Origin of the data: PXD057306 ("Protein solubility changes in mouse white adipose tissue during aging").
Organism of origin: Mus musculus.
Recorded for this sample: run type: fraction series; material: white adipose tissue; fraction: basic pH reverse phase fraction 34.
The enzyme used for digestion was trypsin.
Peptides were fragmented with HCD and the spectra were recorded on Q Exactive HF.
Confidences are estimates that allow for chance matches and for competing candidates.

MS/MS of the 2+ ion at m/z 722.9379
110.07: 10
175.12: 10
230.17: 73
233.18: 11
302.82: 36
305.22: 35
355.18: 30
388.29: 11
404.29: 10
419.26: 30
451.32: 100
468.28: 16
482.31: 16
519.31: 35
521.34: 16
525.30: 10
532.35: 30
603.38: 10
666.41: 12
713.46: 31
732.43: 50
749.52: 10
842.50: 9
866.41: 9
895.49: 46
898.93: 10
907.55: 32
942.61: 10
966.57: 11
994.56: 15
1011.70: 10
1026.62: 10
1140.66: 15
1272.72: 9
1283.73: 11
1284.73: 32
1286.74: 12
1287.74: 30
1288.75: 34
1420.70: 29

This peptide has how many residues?
Its length is 7 residues.

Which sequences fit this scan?
[+304.2071]-NLAEYVK[+304.2071]
ID confidence: 99%
Alternatives: nothing close

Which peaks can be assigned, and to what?
451.32 = y1, 713.46 = y3, 842.50 = y4, 1026.62 = y6, 419.26 = b1, 532.35 = b2, 603.38 = b3, 732.43 = b4, 895.49 = b5, 994.56 = b6, 966.57 = a6, 305.22 = whole tag

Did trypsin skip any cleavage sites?
None were missed.

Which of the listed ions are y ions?
y1, y3, y4 and y6.

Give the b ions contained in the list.
b1, b2, b3, b4, b5 and b6.